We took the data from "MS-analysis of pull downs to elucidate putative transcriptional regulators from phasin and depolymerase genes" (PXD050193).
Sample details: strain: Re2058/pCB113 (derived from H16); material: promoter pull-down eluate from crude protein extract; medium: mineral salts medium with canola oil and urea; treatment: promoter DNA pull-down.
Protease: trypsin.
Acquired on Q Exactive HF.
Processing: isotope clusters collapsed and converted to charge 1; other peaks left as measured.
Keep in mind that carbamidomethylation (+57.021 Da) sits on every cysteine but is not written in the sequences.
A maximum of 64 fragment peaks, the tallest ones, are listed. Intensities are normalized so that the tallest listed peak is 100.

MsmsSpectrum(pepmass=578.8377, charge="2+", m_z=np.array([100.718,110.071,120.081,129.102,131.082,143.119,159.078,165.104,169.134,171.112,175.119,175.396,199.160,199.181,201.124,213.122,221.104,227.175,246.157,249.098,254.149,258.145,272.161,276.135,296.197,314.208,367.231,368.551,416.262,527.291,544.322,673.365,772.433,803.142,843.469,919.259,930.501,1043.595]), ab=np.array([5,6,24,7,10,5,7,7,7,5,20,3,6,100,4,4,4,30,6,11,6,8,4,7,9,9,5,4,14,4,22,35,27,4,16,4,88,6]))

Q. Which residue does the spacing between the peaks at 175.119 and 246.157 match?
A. Observed difference: 71.038. Matching residue: alanine (A). Residue mass: 71.037.

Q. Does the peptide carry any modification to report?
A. No modifications to list.

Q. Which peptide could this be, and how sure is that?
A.
* LLSAVEQGLAR, 0.99

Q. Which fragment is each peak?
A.
| m/z | ion |
|---|---|
| 199.181 | a(2) |
| 930.501 | y(9) |
| 673.365 | y(6) |
| 227.175 | b(2) |
| 772.433 | y(7) |
| 544.322 | y(5) |
| 175.119 | y(1) |
| 843.469 | y(8) |
| 416.262 | y(4) |
| 131.082 | internal-SA-CO |
| 314.208 | b(3) |
| 296.197 | b(3)-H2O |
| 258.145 | internal-SAV |
| 159.078 | internal-SA |
| 1043.595 | y(10) |
| 254.149 | internal-LSA-H2O |
| 246.157 | y(2) |
| 143.119 | internal-AV-CO |
| 367.231 | b(4)-H2O |
| 171.112 | internal-AV |
| 201.124 | internal-LS |
| 527.291 | y(5)-NH3 |
| 272.161 | internal-LSA |

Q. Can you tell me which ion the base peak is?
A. The annotation at m/z 199.181 is a(2), which stands for the first 2 residues (LL), charge 1+, minus CO.

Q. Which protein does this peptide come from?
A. Response regulator (ntrX, Q0K5H1), residues 110 to 120.